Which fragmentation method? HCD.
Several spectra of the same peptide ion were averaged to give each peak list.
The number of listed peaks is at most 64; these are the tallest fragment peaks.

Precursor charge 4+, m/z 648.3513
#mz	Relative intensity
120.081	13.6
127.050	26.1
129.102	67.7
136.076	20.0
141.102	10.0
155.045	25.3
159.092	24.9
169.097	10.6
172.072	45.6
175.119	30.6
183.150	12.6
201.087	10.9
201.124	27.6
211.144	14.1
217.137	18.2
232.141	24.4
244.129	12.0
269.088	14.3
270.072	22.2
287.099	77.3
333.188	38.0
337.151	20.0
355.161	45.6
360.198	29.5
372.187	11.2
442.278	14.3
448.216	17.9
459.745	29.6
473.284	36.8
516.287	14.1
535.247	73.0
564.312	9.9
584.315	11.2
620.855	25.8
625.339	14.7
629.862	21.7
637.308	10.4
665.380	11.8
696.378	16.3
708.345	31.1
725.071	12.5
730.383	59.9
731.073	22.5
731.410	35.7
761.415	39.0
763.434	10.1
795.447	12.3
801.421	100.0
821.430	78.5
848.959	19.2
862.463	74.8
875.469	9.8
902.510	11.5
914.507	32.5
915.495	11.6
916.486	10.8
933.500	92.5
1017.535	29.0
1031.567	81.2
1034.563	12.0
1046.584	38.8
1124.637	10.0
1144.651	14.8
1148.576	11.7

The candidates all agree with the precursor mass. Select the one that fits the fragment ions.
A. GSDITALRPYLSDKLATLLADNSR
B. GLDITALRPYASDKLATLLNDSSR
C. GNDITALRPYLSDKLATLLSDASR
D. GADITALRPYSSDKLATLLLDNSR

The answer is GNDITALRPYLSDKLATLLSDASR, option C. Matched ions (b and y): 1 for A, 4 for B, 13 for C and 4 for D.

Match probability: 99%
Fragment annotation:
136.08 Imm-Y
155.05 b2-NH3
172.07 b2
175.12 y1
269.09 b3-H2O
270.07 b3-NH3
287.10 b3
333.19 y3
442.28 internal TALR
448.22 y4
535.25 y5
731.07 y20(3+)
731.41 y20(3+) M+1
761.42 y7
862.46 y8
875.47 y16(2+)
915.50 b17(2+)
933.50 y9
1046.58 y10